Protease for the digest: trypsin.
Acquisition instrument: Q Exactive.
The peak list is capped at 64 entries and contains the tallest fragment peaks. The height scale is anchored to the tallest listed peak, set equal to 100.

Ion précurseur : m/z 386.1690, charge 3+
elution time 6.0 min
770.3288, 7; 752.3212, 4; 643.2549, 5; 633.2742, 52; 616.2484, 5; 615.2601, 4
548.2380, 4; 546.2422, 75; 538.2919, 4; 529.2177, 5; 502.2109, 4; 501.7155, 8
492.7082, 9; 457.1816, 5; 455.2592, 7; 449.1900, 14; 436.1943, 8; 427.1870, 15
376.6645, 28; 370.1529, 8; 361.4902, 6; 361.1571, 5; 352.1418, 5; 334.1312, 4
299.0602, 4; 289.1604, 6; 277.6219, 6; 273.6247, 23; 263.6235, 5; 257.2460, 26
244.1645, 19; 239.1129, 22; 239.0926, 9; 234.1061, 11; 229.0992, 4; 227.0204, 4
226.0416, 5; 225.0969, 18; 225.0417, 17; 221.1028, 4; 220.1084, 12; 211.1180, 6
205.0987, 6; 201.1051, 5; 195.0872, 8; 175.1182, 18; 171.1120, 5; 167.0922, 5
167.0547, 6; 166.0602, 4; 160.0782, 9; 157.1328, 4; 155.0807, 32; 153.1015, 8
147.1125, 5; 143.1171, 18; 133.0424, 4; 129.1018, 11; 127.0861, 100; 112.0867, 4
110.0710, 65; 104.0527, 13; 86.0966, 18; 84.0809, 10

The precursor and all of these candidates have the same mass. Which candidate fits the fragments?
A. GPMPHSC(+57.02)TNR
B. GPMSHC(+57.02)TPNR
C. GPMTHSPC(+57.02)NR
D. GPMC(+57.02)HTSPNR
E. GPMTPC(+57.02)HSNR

Answer: C
b and y ions matched: 5 for A, 5 for B, 11 for C, 5 for D and 6 for E.

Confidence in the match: 0.99
Fragment assignments: M immonium 104.0527 | H immonium 110.0710 | R-NH3 immonium 112.0867 | a2 127.0861 | C(cam) immonium 133.0424 | b2 155.0807 | y1 175.1182 | internal PM-CO 201.1051 | internal TH-CO 211.1180 | internal TH-H2O 221.1028 | y3++ 225.0969 | internal PM 229.0992 | internal TH 239.1129 | y4++ 273.6247 | y2 289.1604 | internal MTH-H2O 352.1418 | internal MTH 370.1529 | y6-H2O++ 376.6645 | y7-H2O++ 427.1870 | y7++ 436.1943 | y3 449.1900 | internal MTHS 457.1816 | y8-H2O++ 492.7082 | y8++ 501.7155 | y4-NH3 529.2177 | y4 546.2422 | y5-H2O 615.2601 | y5-NH3 616.2484 | y5 633.2742 | y6-H2O 752.3212 | y6 770.3288